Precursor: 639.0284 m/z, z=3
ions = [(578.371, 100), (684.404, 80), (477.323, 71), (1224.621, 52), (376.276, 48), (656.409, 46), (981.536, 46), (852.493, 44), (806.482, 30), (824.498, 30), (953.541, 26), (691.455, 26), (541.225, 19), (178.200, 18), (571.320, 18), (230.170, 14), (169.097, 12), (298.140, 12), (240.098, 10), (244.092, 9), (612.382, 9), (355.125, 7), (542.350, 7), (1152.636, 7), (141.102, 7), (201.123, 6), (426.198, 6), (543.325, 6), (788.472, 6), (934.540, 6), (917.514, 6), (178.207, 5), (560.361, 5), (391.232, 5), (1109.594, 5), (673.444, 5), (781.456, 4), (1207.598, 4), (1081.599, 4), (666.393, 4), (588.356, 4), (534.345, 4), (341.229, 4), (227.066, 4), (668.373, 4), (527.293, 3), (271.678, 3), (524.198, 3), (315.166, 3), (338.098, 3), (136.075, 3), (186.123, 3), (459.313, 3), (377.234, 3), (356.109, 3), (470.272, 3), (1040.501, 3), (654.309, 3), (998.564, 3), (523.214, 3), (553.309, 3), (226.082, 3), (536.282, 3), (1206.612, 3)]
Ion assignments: 376.28 (y1) | 477.32 (y2) | 578.37 (y3) | 691.46 (y4) | 806.48 (y5) | 934.54 (y6) | 341.23 (b3) | 470.27 (b4) | 571.32 (b5) | 684.40 (b6) | 781.46 (b7) | 391.23 (b7^2) | 852.49 (b8) | 981.54 (b9) | 1109.59 (b10) | 1224.62 (b11) | 459.31 (y2-H2O) | 560.36 (y3-H2O) | 673.44 (y4-H2O) | 788.47 (y5-H2O) | 917.51 (y6-NH3) | 553.31 (b5-H2O) | 666.39 (b6-H2O) | 1206.61 (b11-H2O) | 1207.60 (b11-NH3) | 543.33 (a5) | 656.41 (a6) | 824.50 (a8) | 953.54 (a9) | 1081.60 (a10) | 141.10 (internal PA-CO) | 169.10 (internal PA) | 244.09 (internal QD) | 298.14 (internal PAE) | 426.20 (internal PAEQ) | 541.23 (internal PAEQD) | 654.31 (internal PAEQDL) | 230.17 (whole tag)
Plausible peptides:
1) ALRETLPAEQDLTTK(+229.16)	99%
Elemental formula: C80[13C]4H144N21[15N]O28; Calculated mass: 1914.0625 Da; Mass error: +0.5 ppm; Matched intensity: 86%; Bond coverage: 12 of 14; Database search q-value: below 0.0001; Protein's organism: Mus musculus; Neutral mass: 1914.063 Da; Order not shown by the fragments: A1-R3

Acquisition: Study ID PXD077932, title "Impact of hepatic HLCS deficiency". Sample: Mus musculus. Conditions of this sample: run type: fraction series; material: liver; genotype: Hlcs floxed; time: 24 h fasted; tmt mix: eGFP-injected control and iCre-injected Hlcs liver knockout; fraction: 22. Cleavage enzyme: trypsin. Instrument used: Orbitrap Fusion Lumos. Fragmentation used: HCD.